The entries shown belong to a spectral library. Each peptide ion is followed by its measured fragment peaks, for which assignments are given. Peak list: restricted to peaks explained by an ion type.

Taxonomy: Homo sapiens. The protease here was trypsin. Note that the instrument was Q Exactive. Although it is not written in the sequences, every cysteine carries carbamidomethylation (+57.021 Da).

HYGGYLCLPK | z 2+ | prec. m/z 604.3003
129.10, int 3 <y1-H2O>
133.04, int 2 <imm C(cam)>
136.08, int 2 <imm Y>
147.11, int 3 <y1>
226.16, int 6 <y2-H2O>
244.17, int 25 <y2>
273.13, int 24 <a2>
278.11, int 3 <int(YGG)>
301.13, int 24 <b2>
340.14, int 5 <b3-H2O>
357.25, int 6 <y3>
391.20, int 5 <int(GGYL)>
415.17, int 2 <b4>
517.28, int 9 <y4>
578.24, int 22 <b5>
691.32, int 38 <b6>
851.35, int 61 <b7>
907.47, int 100 <y8>
936.44, int 37 <a8>
964.44, int 36 <b8>
1070.53, int 82 <y9>
How sure: confident

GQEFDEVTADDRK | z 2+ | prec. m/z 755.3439
169.06, int 3 <b2-NH3>
186.09, int 8 <b2>
245.08, int 2 <int(DE)>
298.10, int 4 <b3-NH3>
303.21, int 6 <y2>
315.13, int 9 <b3>
374.14, int 2 <int(EFD-H2O)>
392.15, int 3 <int(EFD)>
418.24, int 14 <y3>
533.27, int 5 <y4>
598.29, int 3 <y10 2+>
604.31, int 15 <y5>
705.35, int 64 <y6>
804.42, int 43 <y7>
915.46, int 13 <y8-H2O>
933.46, int 56 <y8>
1030.48, int 11 <y9-H2O>
1048.49, int 86 <y9>
1195.56, int 100 <y10>
1306.59, int 22 <y11-H2O>
1324.60, int 64 <y11>
How sure: confident

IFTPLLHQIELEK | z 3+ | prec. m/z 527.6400
120.08, int 8 <imm F>
129.10, int 5 <y1-H2O>
233.16, int 14 <a2>
258.14, int 3 <y2-H2O>
261.16, int 5 <b2>
312.19, int 4 <int(TPL)>
389.24, int 5 <y3>
448.74, int 13 <y7 2+>
610.36, int 51 <y10 2+>
631.37, int 8 <y5>
660.88, int 14 <y11 2+>
759.42, int 24 <y6>
896.48, int 100 <y7>
1009.57, int 45 <y8>
How sure: confident